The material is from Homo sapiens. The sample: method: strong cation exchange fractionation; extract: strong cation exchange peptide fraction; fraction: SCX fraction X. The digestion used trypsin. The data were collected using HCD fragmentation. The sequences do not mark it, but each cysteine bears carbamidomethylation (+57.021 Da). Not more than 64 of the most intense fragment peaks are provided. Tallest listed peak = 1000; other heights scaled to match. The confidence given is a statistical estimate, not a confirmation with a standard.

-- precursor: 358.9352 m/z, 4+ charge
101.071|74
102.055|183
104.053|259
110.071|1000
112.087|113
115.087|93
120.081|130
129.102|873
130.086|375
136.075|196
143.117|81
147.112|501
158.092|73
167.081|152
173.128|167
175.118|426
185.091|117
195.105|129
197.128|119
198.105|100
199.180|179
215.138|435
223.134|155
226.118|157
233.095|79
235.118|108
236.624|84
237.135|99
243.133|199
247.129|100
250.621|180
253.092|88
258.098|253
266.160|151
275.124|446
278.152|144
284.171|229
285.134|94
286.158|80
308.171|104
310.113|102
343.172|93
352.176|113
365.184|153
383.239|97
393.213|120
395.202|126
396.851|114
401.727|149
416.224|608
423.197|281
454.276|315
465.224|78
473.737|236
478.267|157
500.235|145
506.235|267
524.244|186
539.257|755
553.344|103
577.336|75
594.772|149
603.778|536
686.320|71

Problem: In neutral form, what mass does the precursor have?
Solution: Subtract 1.00728 from the m/z and multiply the result by 4: 1431.712 Da.

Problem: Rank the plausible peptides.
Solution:
  ILEMDKEENRR	confident

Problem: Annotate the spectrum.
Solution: {"175.118": "y1+", "223.134": "y3++", "352.176": "y5++", "235.118": "y5+++", "416.224": "y6++", "473.737": "y7++", "539.257": "y8++", "603.778": "y9++", "158.092": "y1-NH3+", "686.320": "y5-NH3+", "343.172": "y5-H2O++", "465.224": "y7-NH3++", "594.772": "y9-H2O++", "199.180": "a2+", "102.055": "imm E", "104.053": "imm M", "112.087": "imm R-NH3"}
Likely co-fragmented peptide: HHPQVLSMK [z=3] - y1+ 147.112, b2+ 275.124, y2+ 278.152, y3+ 365.184, y4+ 478.267, b4+ 500.235, y5+ 577.336